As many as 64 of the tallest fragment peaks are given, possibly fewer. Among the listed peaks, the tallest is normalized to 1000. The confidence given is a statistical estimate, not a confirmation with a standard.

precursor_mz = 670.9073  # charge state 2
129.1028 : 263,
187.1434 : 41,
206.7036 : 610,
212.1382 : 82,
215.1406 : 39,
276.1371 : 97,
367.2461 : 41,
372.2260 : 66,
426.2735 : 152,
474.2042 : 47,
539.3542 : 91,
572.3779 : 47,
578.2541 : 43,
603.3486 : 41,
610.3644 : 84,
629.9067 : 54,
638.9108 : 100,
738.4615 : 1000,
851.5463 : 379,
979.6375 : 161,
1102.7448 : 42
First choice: LTM(ox)KLPLRPQK
Chance of being right: 99%
Chemical formula: C60H109N17O15S
Monoisotopic mass: 1339.8010 Da
Error: -0.7 ppm
Intensity explained: 71%
Precursor neutral mass: 1339.800 Da
Order taken from the database: L1-T2, P6-R8, P9-K11
Ion assignments: 372.2260 -> y3, 738.4615 -> y6, 851.5463 -> y7, 426.2735 -> y7 2+, 979.6375 -> y8, 215.1406 -> b2, 603.3486 -> b5, 129.1028 -> y1-H2O, 539.3542 -> b5-CH4SO, 187.1434 -> a2, 638.9108 -> precursor-CH4SO 2+, 276.1371 -> internal M(ox)K, 367.2461 -> internal PLR

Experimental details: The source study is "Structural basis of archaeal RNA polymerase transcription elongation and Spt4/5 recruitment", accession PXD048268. The sample was prepared from Pyrococcus furiosus. Digest: trypsin. These spectra were measured on Q Exactive HF.